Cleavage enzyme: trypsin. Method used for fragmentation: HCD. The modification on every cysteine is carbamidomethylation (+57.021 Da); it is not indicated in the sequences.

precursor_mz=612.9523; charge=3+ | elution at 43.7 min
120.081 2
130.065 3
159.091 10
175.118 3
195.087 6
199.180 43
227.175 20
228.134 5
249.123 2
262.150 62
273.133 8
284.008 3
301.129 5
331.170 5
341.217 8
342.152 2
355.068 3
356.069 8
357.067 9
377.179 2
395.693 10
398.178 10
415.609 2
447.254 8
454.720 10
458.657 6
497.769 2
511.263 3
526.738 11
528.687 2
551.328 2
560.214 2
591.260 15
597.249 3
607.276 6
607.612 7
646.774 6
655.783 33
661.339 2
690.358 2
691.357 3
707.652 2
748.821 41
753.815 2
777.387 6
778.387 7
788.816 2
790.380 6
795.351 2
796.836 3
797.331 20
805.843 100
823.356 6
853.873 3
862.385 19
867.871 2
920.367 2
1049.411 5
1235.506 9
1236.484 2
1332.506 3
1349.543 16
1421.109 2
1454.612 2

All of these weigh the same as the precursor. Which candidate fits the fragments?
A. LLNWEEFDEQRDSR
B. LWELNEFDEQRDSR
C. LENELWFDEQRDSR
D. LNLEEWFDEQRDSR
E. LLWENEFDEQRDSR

Option: A; peptide: LLNWEEFDEQRDSR. b and y ion matches: 15 for A, 10 for B, 9 for C, 12 for D and 12 for E.

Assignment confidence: 0.99
What each peak is: 120.08 = F immonium, 159.09 = W immonium, 175.12 = y1, 199.18 = a2, 227.18 = b2, 228.13 = internal LN, 262.15 = y2, 273.13 = internal NW-28, 301.13 = internal NW, 331.17 = y5^2, 341.22 = b3, 377.18 = y3, 395.69 = y6^2, 526.74 = y8^2, 591.26 = y9^2, 607.28 = precursor-17^3, 607.61 = precursor-17^3 13C, 646.77 = y10-18^2, 655.78 = y10^2, 661.34 = y5, 748.82 = y11^2, 790.38 = y6, 796.84 = y12-18^2, 797.33 = y12-17^2, 805.84 = y12^2, 823.36 = b13-17^2, 853.87 = y13-17^2, 862.39 = y13^2